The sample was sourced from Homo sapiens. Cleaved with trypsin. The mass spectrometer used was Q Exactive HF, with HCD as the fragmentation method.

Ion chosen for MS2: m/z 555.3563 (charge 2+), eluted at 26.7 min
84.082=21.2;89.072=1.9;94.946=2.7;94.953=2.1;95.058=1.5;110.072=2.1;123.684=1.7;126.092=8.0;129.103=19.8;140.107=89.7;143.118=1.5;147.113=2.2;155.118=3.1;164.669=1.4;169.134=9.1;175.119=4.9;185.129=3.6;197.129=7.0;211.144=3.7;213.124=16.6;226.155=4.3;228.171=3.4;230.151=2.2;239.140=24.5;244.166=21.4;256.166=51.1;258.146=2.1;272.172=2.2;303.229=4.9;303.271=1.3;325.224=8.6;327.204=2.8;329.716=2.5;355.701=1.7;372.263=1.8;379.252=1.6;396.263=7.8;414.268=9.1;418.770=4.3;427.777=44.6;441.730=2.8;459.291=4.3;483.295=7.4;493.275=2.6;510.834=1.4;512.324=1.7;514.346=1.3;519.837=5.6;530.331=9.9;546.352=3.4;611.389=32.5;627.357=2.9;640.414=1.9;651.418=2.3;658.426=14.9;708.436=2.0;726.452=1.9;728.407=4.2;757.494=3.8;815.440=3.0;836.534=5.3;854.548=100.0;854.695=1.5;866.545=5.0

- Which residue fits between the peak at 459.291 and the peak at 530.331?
  With a residue mass of 71.037, alanine (A) matches the gap of 71.040.

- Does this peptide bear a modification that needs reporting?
  Yes, specifically propionylation on K2.

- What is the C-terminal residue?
  Lysine, i.e. K.

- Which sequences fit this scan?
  {"AK[Propionyl]PVKASKPK": "90%"}

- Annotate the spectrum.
  y8 (854.548), b2 (256.166), y8 2+ (427.777), int. PVKASK (611.389), b2-NH3 (239.140), y2 (244.166), imm(K-NH3) (84.082), y1-H2O (129.103), y6 (658.426), y5 (530.331), int. PV-CO (169.134), a3 (325.224), int. PVKA (396.263), int. PVKAS (483.295), int. PV (197.129), y9 2+ (519.837), y8-H2O (836.534), b8 (866.545), y4 (459.291), y2-H2O (226.155), y8-H2O 2+ (418.770), y7 (757.494), a2 (228.171), precursor-H2O 2+ (546.352), y6 2+ (329.716), b6 (651.418), y1 (147.113), y6-H2O (640.414), y3 (372.263), y5-H2O (512.324), y7 2+ (379.252), y9-H2O 2+ (510.834)

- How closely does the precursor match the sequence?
  The error is +1.1 ppm relative to the theoretical m/z of 555.3557.

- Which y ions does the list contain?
  y1, y2, y3, y4, y5, y6, y7, y8 and y9.

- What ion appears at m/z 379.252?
  The peak at m/z 379.252 is assigned to y7 2+, which represents the last 7 residues (VKASKPK), charge 2+.